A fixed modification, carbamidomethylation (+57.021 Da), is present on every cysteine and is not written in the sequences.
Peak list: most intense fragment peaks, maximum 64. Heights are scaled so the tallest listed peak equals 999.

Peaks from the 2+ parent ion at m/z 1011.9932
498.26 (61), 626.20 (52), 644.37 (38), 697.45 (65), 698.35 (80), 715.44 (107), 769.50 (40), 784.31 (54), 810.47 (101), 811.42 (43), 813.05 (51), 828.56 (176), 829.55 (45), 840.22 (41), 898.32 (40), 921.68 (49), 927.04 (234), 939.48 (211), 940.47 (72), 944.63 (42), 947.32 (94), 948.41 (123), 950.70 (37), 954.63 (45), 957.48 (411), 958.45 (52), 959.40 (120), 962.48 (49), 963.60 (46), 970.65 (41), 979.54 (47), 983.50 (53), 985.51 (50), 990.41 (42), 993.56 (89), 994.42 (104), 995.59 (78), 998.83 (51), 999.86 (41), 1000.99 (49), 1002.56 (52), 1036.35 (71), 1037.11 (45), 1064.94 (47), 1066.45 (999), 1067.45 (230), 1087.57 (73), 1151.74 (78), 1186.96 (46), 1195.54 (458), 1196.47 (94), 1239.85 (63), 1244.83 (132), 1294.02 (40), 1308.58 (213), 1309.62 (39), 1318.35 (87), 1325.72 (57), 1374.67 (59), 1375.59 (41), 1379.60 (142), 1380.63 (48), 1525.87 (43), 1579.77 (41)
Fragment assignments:
y3 +YCR: 498.26
y6 +ASL: 769.50
y9 +PEA: 1066.45
y10 +E: 1195.54
y11 +L: 1308.58
y12 +A: 1379.60
y14 +SL: 1579.77
y17^2+ +SQL: 954.63
b6: 644.37
b7 +A: 715.44
b8 +L: 828.56
b9 +E: 957.48
b13: 1325.72
b15 +SL: 1525.87
b7-H2O: 697.45
b8-H2O: 810.47
b9-H2O: 939.48
b8 M+1: 829.55
b9 M+1: 958.45
y9 M+1: 1067.45
y10 M+1: 1196.47
y11 M+1: 1309.62
y12 M+1: 1380.63
Candidates:
* DSQLSLALEPEAASLYCR [confident]
Calculated mass: 2021.9728 Da
Error: -0.5 ppm
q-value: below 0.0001
Order not fixed by the main ion series: S2-L4, S5-L6, P10-A12, S14-L15, Y16-R18

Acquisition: Derived from Magallana gigas. Sample conditions: material: gill mitochondria; extract: phosphoprotein-enriched mitochondrial proteins. Cleaved with trypsin. The fragment scans are low resolution (about ±0.5 m/z).